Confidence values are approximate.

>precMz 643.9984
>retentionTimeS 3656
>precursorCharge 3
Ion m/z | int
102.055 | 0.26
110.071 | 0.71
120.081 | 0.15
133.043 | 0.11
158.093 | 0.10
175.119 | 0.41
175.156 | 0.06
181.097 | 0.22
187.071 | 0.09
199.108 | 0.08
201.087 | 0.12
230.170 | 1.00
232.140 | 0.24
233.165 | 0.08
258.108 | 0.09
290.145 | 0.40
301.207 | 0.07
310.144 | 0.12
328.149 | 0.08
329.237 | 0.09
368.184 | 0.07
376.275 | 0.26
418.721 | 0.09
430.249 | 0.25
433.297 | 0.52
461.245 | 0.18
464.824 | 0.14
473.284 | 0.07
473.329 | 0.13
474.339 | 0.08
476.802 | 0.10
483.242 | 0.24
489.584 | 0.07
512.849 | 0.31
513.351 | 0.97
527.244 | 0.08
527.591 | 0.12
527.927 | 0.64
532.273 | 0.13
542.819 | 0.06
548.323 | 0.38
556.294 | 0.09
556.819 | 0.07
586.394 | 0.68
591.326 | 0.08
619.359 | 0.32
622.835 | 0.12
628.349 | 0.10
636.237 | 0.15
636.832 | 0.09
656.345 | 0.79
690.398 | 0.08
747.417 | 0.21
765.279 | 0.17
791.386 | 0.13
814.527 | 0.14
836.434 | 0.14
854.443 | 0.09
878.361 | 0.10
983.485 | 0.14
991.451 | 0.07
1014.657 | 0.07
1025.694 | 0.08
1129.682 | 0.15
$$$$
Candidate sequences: {"[TMT6plex]-AEPEPTEAEGAADGK[TMT6plex]": "99%"}
Mods: a TMT 6/10/11-plex tag on the N-terminus and a TMT 6/10/11-plex tag on K15 | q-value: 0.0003 | Precursor neutral mass: 1928.973 Da
Interpreted peaks:
102.055: imm. E
230.170: whole tag
258.108: int(AEG)
301.207: b1
328.149: int(EPT)
376.275: y1
430.249: b2
433.297: y2
548.323: y3
619.359: y4
628.349: a4
656.345: b4
690.398: y5
747.417: y6
836.434: b6-H2O
854.443: b6
983.485: b7
Probably co-isolated: [TMT6plex]-VHK[TMT6plex]EC[Carbamidomethyl]C[Carbamidomethyl]HGDLLEC[Carbamidomethyl]ADDR (4+, m/z 643.81): y1 175.119, y2 290.145, y5 636.237, y6 765.279, y7 878.361, y8 991.451

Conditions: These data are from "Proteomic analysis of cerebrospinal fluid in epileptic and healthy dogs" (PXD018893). Derived from Canis lupus familiaris. Sample details: material: cerebrospinal fluid. Proteolysis: trypsin. The spectra were recorded on Q Exactive Plus.